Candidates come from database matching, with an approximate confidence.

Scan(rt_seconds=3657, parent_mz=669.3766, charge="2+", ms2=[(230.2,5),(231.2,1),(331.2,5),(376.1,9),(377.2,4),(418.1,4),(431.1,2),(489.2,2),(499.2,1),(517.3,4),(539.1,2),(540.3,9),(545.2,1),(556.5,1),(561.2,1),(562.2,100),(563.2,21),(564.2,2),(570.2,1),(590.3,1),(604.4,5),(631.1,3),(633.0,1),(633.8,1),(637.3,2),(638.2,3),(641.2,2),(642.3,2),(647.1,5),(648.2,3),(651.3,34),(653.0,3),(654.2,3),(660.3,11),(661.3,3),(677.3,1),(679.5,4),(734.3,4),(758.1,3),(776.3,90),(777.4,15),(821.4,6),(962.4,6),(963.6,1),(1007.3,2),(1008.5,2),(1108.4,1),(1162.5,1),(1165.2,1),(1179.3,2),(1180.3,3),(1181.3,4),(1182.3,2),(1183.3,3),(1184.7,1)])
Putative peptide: [TMT6plex]-TSVSGN[Deamidated]WK[TMT6plex]
Certainty: very high, 99%
Other candidates: nothing close
Modifications: a TMT 6/10/11-plex tag on the N-terminus, deamidation on N6 and a TMT 6/10/11-plex tag on K8; Chemical formula: C54[13C]8H98N12[15N]2O18; Precursor mass error: -0.5 ppm; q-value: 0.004; Precursor neutral mass: 1336.739 Da
Interpreted peaks: 562.2: y2, 776.3: b6, 563.2: y2 M+1, 777.4: b6 M+1, 376.1: y1, 821.4: y5, 962.4: b7, 604.4: b4, 331.2: b1, 418.1: b2, 517.3: b3, 734.3: y4, 489.2: a3, 677.3: y3, 963.6: b7 M+1

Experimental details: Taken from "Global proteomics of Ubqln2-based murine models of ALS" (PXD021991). The study's record names Homo sapiens and Mus musculus. Sample details: material: hippocampus; tmt channels: Ubqln2 knockout and wild type littermates mixed; method: TMT10-plex SPS-MS3, Orbitrap Fusion; fraction: 8. The digestion used trypsin. Fragmented using CID. The fragment scans are low resolution (about ±0.5 m/z).